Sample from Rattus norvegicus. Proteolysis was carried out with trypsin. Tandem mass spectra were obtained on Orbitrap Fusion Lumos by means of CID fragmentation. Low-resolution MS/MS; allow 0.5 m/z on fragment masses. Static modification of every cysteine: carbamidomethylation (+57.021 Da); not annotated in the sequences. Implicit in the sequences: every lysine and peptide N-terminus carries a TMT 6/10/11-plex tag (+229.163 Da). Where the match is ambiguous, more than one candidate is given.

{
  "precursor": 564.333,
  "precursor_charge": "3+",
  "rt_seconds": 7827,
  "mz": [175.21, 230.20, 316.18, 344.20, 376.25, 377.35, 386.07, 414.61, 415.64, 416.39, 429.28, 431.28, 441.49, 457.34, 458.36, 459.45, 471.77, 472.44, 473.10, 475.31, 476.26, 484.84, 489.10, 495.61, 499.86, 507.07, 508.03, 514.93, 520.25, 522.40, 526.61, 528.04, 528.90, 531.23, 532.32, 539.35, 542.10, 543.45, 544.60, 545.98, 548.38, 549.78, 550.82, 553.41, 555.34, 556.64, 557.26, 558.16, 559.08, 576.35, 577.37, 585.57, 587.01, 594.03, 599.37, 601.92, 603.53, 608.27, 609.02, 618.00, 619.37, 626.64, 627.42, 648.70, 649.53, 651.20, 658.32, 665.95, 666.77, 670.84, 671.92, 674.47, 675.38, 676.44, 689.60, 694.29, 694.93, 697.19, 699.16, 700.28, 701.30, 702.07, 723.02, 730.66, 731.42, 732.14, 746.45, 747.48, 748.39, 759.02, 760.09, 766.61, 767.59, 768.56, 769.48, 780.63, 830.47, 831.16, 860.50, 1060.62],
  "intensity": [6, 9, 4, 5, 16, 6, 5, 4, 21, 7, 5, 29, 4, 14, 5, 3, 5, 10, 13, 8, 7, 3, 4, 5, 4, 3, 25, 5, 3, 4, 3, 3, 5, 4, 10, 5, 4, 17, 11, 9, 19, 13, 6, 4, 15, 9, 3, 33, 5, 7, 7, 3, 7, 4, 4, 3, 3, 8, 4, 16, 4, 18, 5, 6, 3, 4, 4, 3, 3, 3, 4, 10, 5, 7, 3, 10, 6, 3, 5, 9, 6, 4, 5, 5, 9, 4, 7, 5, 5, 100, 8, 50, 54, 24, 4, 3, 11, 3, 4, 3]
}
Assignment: NIPFETLKDR (95%)
Modifications: only the fixed ones
Chemical formula: C71[13C]8H129N17[15N]2O21
Calculated monoisotopic mass: 1689.9820 Da
Share of listed intensity explained: 28%
Bonds covered: 4 of 9
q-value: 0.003
Observed mass: 1689.977 Da
Order taken from the database: P3-E5, T6-D9
Fragment annotation: 175.21: y1 +R, 431.28: y5++, 618.00: y8++ +PFE, 674.47: y9++ +I, 344.20: b1 +N, 457.34: b2 +I, 830.47: b5 +PFE, 415.64: b5++, 759.02: b9++, 316.18: a1, 429.28: a2, 558.16: parent-H2O+++, 458.36: b2 13C